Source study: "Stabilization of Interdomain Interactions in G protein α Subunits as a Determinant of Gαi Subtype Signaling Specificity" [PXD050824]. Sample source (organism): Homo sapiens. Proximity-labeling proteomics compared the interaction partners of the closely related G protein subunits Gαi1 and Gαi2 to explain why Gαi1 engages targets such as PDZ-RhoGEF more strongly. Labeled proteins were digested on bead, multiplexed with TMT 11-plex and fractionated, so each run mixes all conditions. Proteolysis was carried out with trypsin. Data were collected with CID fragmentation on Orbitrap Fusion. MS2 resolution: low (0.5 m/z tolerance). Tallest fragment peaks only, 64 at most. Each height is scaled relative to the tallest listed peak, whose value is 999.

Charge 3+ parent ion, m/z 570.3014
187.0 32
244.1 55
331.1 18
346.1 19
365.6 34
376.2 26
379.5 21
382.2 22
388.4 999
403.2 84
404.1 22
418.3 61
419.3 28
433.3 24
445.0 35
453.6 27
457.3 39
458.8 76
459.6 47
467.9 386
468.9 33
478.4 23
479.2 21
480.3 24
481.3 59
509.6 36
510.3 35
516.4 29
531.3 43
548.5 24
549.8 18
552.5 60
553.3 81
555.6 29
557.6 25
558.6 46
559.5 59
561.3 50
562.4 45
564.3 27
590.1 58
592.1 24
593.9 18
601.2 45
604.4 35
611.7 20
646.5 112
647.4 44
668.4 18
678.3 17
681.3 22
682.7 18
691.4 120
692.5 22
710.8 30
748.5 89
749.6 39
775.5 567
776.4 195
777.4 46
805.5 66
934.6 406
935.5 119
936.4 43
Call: (tmt)-INFSGGEPFLQDR
Estimated probability: 0.99
Lower-ranked matches: none
Mods: a TMT 6/10/11-plex tag on the N-terminus
Chemical formula: C74[13C]4H118N19[15N]O23
Theoretical neutral mass: 1707.8783 Da
Mass error: +2.4 ppm
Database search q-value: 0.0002
Protein match: S-adenosylmethionine-dependent nucleotide dehydratase RSAD2 (RSAD2, Q8WXG1)
Residues: 120-132
Protein's organism: Homo sapiens
Observed mass: 1707.882 Da
Order not shown by the fragments: I1-N2, Q11-R13
Explained peaks: 388.4: y(6)++; 403.2: b(6)++; 418.3: y(3); 457.3: b(2); 467.9: b(7)++; 481.3: y(8)++; 516.4: b(8)++; 531.3: y(4); 553.3: y(10)++; 604.4: b(3); 646.5: b(10)++; 691.4: b(4); 692.5: b(4) 13C; 748.5: b(5); 749.6: b(5) 13C; 775.5: y(6); 776.4: y(6) 13C; 805.5: b(6); 934.6: b(7); 935.5: b(7) 13C